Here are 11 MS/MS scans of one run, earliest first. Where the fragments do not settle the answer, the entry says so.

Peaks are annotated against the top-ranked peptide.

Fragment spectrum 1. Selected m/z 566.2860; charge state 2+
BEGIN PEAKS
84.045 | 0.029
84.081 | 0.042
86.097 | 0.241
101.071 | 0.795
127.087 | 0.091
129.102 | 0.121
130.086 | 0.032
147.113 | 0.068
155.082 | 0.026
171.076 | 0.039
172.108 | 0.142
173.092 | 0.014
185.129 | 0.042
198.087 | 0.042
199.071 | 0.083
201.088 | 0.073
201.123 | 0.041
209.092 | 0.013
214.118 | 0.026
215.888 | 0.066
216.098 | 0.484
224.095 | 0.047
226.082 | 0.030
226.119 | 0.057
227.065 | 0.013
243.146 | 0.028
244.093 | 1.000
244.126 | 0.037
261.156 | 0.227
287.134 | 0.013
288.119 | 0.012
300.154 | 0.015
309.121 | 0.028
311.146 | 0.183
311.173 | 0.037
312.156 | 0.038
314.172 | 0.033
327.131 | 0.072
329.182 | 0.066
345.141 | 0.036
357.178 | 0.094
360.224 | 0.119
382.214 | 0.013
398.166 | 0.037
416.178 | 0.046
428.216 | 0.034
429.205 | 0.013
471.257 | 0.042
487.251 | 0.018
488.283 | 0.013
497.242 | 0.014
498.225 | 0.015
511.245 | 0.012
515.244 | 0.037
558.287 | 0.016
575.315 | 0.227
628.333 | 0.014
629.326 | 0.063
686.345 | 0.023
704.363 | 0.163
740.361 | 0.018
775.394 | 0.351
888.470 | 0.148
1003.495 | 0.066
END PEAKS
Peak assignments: 147.113: y(1) +K; 261.156: y(2) +N; 360.224: y(3) +V; 488.283: y(4) +Q; 575.315: y(5) +S; 704.363: y(6) +E; 775.394: y(7) +A; 888.470: y(8) +I; 244.093: b(2) +(cam)-AD; 357.178: b(3) +I; 428.216: b(4) +A; 129.102: y(1)-H2O; 130.086: y(1)-NH3; 243.146: y(2)-H2O; 244.126: y(2)-NH3; 471.257: y(4)-NH3; 558.287: y(5)-NH3; 686.345: y(6)-H2O; 226.082: b(2)-H2O; 101.071: a(1); 216.098: a(2); 329.182: a(3); 173.092: AE-CO internal; 185.129: IA internal; 201.088: AE internal; 214.118: VN internal; 288.119: AES internal; 300.154: DIA internal; 314.172: IAE internal; 327.131: ESQ-H2O internal; 345.141: ESQ internal; 416.178: AESQ internal; 84.045: imm(E-H2O); 84.081: imm(K-NH3); 86.097: imm(L/I)
Peptide candidates: {"(cam)-ADIAESQVNK": "likely"}
Neutral mass: 1130.557 Da

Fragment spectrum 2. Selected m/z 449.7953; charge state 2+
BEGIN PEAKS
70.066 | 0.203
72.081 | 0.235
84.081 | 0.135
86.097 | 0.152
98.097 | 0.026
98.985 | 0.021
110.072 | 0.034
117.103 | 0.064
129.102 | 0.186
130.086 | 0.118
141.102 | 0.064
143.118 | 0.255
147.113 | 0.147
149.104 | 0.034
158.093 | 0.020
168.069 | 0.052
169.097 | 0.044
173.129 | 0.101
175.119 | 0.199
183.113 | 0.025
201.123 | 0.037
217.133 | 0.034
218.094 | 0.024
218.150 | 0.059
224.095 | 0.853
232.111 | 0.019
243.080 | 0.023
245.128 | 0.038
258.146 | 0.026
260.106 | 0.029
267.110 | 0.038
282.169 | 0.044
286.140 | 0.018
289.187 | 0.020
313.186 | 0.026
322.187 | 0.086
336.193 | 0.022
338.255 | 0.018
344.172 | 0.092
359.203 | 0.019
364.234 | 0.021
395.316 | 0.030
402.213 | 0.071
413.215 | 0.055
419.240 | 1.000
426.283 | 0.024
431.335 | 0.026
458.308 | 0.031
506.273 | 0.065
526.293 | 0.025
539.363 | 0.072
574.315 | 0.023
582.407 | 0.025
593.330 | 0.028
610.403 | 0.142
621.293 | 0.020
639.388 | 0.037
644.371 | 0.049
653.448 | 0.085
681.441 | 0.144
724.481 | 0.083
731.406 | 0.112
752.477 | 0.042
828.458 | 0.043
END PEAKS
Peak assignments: 147.113: y(1) +K; 218.150: y(2) +A; 289.187: y(3) +A; 426.283: b(3) +(cam)-RLV; 539.363: b(4) +I; 610.403: b(5) +A; 681.441: b(6) +A; 752.477: b(7) +A; 129.102: y(1)-H2O; 130.086: y(1)-NH3; 201.123: y(2)-NH3; 582.407: a(5); 653.448: a(6); 724.481: a(7); 72.081: imm(V); 84.081: imm(K-NH3); 86.097: imm(L/I)
Peptide candidates: {"(cam)-RLVIAAAK": "possible"}
Neutral mass: 897.576 Da

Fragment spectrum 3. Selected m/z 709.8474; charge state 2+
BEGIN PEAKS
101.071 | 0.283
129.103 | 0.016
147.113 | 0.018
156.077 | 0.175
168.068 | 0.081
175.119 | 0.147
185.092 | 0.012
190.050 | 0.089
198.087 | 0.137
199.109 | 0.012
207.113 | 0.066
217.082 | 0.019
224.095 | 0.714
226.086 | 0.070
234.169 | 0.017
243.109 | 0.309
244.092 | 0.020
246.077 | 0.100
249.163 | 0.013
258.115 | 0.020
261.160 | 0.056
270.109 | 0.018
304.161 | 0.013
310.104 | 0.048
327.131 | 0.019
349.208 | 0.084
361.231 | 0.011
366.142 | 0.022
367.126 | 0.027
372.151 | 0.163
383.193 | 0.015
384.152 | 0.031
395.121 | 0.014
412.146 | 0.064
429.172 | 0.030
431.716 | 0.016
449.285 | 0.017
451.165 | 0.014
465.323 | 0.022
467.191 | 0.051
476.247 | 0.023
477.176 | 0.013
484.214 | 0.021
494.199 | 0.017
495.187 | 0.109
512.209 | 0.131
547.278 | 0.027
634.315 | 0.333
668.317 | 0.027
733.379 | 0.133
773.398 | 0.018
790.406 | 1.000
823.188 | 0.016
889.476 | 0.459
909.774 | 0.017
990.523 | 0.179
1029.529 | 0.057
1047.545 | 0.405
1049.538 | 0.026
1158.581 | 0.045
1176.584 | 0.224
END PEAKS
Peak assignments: 175.119: y(1) +R; 304.161: y(2) +E; 476.247: y(4) +AT; 547.278: y(5) +A; 634.315: y(6) +S; 733.379: y(7) +V; 790.406: y(8) +G; 889.476: y(9) +V; 990.523: y(10) +T; 1047.545: y(11) +G; 1176.584: y(12) +E; 243.109: b(2) +(cam)-AN; 372.151: b(3) +E; 429.172: b(4) +G; 1029.529: y(11)-H2O; 1158.581: y(12)-H2O; 226.086: b(2)-NH3; 412.146: b(4)-NH3; 512.209: b(5)-H2O; 101.071: a(1); 244.092: NE internal
Peptide candidates: {"(cam)-ANEGTVGVSAATER": "possible"}
Neutral mass: 1417.680 Da

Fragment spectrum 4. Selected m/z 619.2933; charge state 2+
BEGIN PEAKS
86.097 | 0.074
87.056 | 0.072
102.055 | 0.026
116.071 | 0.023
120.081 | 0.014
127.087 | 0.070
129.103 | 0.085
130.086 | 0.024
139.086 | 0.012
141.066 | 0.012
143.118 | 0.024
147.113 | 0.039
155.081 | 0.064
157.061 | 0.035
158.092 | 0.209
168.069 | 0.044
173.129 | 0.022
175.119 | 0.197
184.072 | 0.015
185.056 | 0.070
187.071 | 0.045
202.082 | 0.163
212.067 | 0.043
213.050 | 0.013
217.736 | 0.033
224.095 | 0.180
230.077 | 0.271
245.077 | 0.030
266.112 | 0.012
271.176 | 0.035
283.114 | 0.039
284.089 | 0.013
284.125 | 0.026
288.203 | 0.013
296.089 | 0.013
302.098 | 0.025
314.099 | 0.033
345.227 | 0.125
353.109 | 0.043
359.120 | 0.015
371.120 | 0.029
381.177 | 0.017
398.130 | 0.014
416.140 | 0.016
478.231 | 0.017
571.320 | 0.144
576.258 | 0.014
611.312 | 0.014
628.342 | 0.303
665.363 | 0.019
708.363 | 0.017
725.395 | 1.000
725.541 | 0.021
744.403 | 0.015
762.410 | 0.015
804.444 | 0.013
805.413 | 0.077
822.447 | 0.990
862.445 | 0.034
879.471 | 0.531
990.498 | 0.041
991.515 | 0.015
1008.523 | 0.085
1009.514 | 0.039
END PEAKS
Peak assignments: 175.119: y(1) +R; 288.203: y(2) +L; 345.227: y(3) +G; 571.320: y(5) +PE; 628.342: y(6) +G; 725.395: y(7) +P; 822.447: y(8) +P; 879.471: y(9) +G; 230.077: b(2) +(cam)-GD; 359.120: b(3) +E; 416.140: b(4) +G; 158.092: y(1)-NH3; 271.176: y(2)-NH3; 611.312: y(6)-NH3; 708.363: y(7)-NH3; 804.444: y(8)-H2O; 862.445: y(9)-NH3; 990.498: y(10)-H2O; 212.067: b(2)-H2O; 398.130: b(4)-H2O; 87.056: a(1); 202.082: a(2); 127.087: GP-CO internal; 155.081: GP internal; 187.071: EG internal; 245.077: DE internal; 266.112: EGP-H2O internal; 284.089: DEG-H2O internal; 284.125: EGP internal; 302.098: DEG internal; 381.177: EGPP internal; 478.231: PPGPE internal; 86.097: imm(L/I); 102.055: imm(E)
Peptide candidates: {"(cam)-GDEGPPGPEGLR": "likely"}
Neutral mass: 1236.572 Da

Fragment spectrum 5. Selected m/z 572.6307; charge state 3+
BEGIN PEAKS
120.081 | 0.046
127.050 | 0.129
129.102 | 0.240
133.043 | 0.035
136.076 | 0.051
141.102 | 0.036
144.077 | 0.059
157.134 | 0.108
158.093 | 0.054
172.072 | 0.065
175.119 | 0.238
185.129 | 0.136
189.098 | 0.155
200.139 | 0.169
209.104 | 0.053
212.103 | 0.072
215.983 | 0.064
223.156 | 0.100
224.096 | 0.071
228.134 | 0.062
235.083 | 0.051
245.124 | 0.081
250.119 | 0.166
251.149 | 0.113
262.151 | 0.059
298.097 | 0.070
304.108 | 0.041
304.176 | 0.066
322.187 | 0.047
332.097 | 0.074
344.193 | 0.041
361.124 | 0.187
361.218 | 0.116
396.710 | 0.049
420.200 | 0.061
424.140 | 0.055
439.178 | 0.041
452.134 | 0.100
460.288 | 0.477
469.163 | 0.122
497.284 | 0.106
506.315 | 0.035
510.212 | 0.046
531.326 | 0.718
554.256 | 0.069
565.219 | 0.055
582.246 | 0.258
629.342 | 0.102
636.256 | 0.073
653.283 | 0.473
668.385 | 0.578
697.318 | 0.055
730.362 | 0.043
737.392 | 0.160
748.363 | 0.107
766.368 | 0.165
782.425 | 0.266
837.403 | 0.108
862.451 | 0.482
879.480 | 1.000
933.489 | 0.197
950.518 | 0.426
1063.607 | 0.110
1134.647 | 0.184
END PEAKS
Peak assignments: 175.119: y(1) +R; 262.151: y(2) +S; 361.218: y(3) +V; 460.288: y(4) +V; 531.326: y(5) +A; 668.385: y(6) +H; 782.425: y(7) +N; 879.480: y(8) +P; 950.518: y(9) +A; 1063.607: y(10) +I; 1134.647: y(11) +A; 172.072: b(1) +(cam)-N; 469.163: b(3) +C(cam)H; 235.083: b(3)++; 582.246: b(4) +L; 653.283: b(5) +A; 766.368: b(6) +I; 837.403: b(7) +A; 158.093: y(1)-NH3; 245.124: y(2)-NH3; 344.193: y(3)-NH3; 862.451: y(8)-NH3; 933.489: y(9)-NH3; 452.134: b(3)-NH3; 565.219: b(4)-NH3; 636.256: b(5)-NH3; 748.363: b(6)-H2O; 144.077: a(1); 304.108: a(2); 157.134: LA-CO internal; 185.129: LA internal; 209.104: HA internal; 212.103: PN internal; 223.156: HL-CO internal; 251.149: HL internal; 298.097: C(cam)H internal; 322.187: HLA internal; 420.200: APNH internal; 133.043: imm(C(cam))
Peptide candidates: {"(cam)-NC(cam)HLAIAPNHAVVSR": "probable"}
Modifications: carbamidomethylation on the N-terminus and carbamidomethylation on C2; Precursor error: +1.0 ppm; Intensity explained: 77%; Neutral mass: 1714.870 Da

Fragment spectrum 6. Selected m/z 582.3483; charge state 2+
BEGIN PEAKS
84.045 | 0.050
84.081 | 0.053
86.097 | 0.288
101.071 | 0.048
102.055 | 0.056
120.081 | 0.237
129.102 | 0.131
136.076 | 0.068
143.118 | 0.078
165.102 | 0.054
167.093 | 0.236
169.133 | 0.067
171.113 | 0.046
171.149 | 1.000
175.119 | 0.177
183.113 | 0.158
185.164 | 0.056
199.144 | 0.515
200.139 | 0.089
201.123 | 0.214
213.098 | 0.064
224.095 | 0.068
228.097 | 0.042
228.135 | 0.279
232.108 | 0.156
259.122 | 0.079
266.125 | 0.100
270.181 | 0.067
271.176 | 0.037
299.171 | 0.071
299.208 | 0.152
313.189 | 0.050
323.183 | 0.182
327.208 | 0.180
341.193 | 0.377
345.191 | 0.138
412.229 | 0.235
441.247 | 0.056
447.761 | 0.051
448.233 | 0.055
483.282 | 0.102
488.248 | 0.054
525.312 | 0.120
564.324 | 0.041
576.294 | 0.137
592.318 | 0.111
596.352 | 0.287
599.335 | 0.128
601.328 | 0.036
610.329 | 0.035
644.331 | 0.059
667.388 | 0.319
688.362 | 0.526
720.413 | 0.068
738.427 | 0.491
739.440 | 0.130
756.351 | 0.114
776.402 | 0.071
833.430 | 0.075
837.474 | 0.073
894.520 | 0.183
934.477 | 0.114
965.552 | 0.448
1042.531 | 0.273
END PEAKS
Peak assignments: 341.193: y(2) +H(cam)K; 412.229: y(3) +A; 525.312: y(4) +L; 596.352: y(5) +A; 667.388: y(6) +A; 738.427: y(7) +A; 894.520: y(9) +GV; 447.761: y(9)++; 965.552: y(10) +A; 483.282: y(10)++; 199.144: b(2) +VV; 270.181: b(3) +A; 129.102: y(1)-H2O; 323.183: y(2)-H2O; 171.149: a(2); 143.118: VA-CO internal; 171.113: VA internal; 228.135: VAG internal; 266.125: AH(cam) internal; 299.171: AGVA internal; 313.189: VAAA internal; 84.081: imm(K-NH3); 86.097: imm(L/I)
Peptide candidates: {"VVAGVAAALAH(cam)K": "likely"}
Neutral mass: 1162.682 Da

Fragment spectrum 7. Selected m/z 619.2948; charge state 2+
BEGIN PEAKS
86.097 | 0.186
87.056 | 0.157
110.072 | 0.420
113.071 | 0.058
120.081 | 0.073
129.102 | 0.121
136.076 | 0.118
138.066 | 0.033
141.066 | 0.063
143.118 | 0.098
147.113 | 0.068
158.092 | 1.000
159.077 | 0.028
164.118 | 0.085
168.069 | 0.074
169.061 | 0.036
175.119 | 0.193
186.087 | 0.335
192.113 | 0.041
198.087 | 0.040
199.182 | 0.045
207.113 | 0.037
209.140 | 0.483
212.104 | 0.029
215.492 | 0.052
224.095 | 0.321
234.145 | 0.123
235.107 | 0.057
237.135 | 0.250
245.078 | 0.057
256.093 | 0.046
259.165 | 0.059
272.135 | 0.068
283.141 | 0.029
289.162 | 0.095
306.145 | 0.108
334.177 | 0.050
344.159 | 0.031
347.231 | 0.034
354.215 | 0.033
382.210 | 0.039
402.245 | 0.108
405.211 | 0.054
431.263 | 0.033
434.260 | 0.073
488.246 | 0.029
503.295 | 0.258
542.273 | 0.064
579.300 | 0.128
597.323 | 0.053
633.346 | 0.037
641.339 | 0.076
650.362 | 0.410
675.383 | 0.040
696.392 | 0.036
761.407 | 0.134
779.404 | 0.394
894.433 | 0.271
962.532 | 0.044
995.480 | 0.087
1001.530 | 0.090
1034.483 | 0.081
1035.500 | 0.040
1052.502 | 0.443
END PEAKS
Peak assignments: 175.119: y(1) +R; 289.162: y(2) +N; 402.245: y(3) +L; 503.295: y(4) +T; 650.362: y(5) +F; 779.404: y(6) +E; 894.433: y(7) +D; 995.480: y(8) +T; 1052.502: y(9) +G; 186.087: b(2) +(cam)-GA; 344.159: b(4) +GT; 272.135: y(2)-NH3; 1034.483: y(9)-H2O; 87.056: a(1); 158.092: a(2); 141.066: GT-H2O internal; 159.077: GT internal; 245.078: DE internal; 86.097: imm(L/I); 120.081: imm(F)
Peptide candidates: {"(cam)-GAGTDEFTLNR": "likely"}
Neutral mass: 1236.575 Da

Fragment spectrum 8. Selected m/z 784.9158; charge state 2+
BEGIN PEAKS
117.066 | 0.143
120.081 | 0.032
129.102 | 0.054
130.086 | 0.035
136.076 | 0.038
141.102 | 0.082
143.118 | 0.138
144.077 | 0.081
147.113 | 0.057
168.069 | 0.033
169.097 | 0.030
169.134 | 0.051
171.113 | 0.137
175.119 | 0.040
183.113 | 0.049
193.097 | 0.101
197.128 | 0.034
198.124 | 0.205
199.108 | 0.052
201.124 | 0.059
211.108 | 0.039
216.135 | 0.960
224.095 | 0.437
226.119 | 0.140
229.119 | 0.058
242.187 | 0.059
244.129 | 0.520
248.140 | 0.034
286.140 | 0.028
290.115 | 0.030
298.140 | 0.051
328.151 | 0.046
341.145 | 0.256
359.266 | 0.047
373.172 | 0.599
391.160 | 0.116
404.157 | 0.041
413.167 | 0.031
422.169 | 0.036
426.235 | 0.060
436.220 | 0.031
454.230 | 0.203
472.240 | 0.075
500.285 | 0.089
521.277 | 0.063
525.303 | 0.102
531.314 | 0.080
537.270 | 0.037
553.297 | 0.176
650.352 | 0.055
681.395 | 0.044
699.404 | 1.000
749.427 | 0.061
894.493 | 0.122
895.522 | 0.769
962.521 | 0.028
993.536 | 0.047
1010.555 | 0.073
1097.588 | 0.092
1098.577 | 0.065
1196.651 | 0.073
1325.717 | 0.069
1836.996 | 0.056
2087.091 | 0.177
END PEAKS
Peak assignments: 147.113: y(1) +K; 359.266: y(3) +LV; 531.314: y(5) +GD; 699.404: y(7) +PA; 895.522: y(9) +PV; 1010.555: y(10) +D; 1097.588: y(11) +S; 1196.651: y(12) +V; 244.129: b(2) +(cam)-SV; 373.172: b(3) +E; 472.240: b(4) +V; 129.102: y(1)-H2O; 130.086: y(1)-NH3; 681.395: y(7)-H2O; 226.119: b(2)-H2O; 454.230: b(4)-H2O; 117.066: a(1); 216.135: a(2); 141.102: PA-CO internal; 169.097: PA internal; 169.134: PV-CO internal; 197.128: PV internal; 201.124: VE-CO internal; 211.108: VE-H2O internal; 229.119: VE internal; 286.140: GDL internal; 341.145: PAGD internal; 537.270: PVPAGD internal; 553.297: PAGDLV internal
Peptide candidates: {"(cam)-SVEVSDPVPAGDLVK": "likely"}
Neutral mass: 1567.817 Da

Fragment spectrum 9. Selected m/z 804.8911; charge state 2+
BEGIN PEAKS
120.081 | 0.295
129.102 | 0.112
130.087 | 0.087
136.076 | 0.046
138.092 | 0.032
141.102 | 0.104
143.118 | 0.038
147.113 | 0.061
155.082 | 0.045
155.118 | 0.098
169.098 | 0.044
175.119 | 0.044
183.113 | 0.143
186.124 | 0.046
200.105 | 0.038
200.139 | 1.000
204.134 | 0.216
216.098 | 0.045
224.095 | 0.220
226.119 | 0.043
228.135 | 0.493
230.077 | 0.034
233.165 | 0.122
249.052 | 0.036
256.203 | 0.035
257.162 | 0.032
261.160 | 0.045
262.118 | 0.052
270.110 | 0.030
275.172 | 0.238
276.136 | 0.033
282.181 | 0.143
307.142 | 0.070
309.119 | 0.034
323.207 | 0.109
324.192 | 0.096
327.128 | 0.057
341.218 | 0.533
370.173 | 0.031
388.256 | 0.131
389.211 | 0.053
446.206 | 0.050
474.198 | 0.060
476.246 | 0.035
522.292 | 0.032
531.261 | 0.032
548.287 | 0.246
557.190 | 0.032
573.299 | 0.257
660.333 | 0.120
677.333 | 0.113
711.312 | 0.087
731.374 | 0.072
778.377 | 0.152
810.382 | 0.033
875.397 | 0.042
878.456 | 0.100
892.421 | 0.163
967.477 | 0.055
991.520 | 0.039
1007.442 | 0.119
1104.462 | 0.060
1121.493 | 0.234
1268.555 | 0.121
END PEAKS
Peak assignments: no ion series assigned
Peptide candidates: no peptide assigned
Neutral mass: 1607.768 Da

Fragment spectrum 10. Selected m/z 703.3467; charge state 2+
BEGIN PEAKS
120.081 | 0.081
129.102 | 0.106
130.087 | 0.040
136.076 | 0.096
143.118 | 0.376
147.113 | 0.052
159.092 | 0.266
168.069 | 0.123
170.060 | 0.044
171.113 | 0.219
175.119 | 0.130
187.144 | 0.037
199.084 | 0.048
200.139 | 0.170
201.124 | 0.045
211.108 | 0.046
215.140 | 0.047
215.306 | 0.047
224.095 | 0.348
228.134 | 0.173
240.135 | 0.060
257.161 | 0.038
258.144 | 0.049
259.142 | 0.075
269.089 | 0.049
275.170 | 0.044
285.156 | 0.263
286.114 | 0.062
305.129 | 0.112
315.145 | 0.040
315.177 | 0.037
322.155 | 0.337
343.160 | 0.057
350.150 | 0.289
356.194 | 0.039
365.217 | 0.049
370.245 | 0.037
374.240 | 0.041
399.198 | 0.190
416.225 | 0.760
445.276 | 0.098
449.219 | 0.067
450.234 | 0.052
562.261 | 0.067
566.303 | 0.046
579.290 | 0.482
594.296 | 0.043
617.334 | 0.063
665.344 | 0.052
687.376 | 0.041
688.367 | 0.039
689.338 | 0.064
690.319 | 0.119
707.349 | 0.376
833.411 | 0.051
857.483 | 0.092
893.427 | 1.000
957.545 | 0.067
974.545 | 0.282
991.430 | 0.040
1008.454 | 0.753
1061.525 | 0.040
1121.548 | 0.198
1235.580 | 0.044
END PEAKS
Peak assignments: 175.119: y(1) +R; 416.225: y(4) +PGS; 579.290: y(5) +Y; 707.349: y(6) +Q; 893.427: y(7) +W; 1008.454: y(8) +D; 1121.548: y(9) +L; 1235.580: y(10) +N; 171.113: b(2) +GL; 285.156: b(3) +N; 399.198: y(4)-NH3; 562.261: y(5)-NH3; 689.338: y(6)-H2O; 690.319: y(6)-NH3; 991.430: y(8)-NH3; 143.118: a(2); 257.161: a(3); 200.139: LN-CO internal; 228.134: LN internal; 315.145: WQ internal; 343.160: NLD internal; 136.076: imm(Y); 159.092: imm(W)
Peptide candidates: {"GLNLDWQYPGSR": "confident"}
Modifications: none; Precursor error: +0.2 ppm; Intensity explained: 64%; Neutral mass: 1404.679 Da

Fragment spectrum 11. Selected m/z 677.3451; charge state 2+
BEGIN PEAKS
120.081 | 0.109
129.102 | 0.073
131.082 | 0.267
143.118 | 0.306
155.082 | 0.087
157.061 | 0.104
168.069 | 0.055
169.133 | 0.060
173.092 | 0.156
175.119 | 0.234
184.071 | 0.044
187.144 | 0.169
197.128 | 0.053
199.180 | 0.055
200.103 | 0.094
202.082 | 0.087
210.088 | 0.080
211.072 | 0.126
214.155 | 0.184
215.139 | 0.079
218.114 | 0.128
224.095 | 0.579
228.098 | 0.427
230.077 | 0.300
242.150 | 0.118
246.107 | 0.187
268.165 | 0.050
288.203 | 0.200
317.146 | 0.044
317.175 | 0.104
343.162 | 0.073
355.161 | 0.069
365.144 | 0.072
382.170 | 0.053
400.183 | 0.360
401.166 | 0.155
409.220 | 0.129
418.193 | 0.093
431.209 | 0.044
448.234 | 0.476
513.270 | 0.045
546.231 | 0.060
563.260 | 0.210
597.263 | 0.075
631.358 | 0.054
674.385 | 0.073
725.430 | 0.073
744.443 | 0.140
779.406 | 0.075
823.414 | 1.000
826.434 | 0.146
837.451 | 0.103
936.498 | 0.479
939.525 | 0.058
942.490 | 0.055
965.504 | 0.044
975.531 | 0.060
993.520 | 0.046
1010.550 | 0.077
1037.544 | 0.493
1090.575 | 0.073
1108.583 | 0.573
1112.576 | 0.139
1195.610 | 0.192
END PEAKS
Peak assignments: 175.119: y(1) +R; 288.203: y(2) +I; 448.234: y(3) +C(cam); 563.260: y(4) +D; 823.414: y(6) +FI; 936.498: y(7) +L; 1037.544: y(8) +T; 1108.583: y(9) +A; 1195.610: y(10) +S; 246.107: b(2) +(cam)-TS; 317.146: b(3) +A; 418.193: b(4) +T; 431.209: y(3)-NH3; 546.231: y(4)-NH3; 1090.575: y(9)-H2O; 228.098: b(2)-H2O; 400.183: b(4)-H2O; 513.270: b(5)-H2O; 131.082: a(1); 218.114: a(2); 155.082: AT-H2O internal; 173.092: AT internal; 187.144: TL-CO internal; 197.128: TL-H2O internal; 215.139: TL internal; 120.081: imm(F)
Peptide candidates: {"(cam)-TSATLFIDC(cam)IR": "probable"}
Modifications: carbamidomethylation on the N-terminus and carbamidomethylation on C9; Precursor error: -0.1 ppm; Intensity explained: 60%; Neutral mass: 1352.676 Da

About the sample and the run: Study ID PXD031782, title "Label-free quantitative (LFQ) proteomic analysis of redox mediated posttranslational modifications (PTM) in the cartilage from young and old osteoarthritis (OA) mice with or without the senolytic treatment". Sample from Mus musculus. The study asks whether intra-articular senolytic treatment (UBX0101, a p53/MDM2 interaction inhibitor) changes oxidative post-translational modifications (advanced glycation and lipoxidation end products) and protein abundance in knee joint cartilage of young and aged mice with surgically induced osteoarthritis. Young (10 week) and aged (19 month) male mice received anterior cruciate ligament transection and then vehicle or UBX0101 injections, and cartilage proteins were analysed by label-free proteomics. Recorded for this sample: strain: C57BL/6; material: knee joint cartilage; health: osteoarthritis (anterior cruciate ligament transection). Proteins were cut into peptides with trypsin. Measurements were performed with Q Exactive HF as the instrument.